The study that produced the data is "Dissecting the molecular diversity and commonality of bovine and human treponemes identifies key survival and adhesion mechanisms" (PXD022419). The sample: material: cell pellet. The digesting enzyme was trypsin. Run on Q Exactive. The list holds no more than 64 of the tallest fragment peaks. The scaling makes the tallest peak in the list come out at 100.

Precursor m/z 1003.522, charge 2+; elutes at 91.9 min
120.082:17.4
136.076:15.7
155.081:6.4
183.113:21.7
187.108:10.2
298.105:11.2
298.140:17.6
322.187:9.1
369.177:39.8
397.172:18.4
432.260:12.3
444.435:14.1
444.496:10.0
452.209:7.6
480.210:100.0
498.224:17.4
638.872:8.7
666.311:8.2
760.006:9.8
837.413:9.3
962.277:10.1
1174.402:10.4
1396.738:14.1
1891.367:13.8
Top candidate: (-17.03)-QADVTLPGLGTFEYVWVK, probability 0.60
Ions assigned:
mz,ion
120.08,F immonium
136.08,Y immonium
155.08,a2
298.11,b3
369.18,a4
397.17,b4
432.26,y3
480.21,b5-H2O
498.22,b5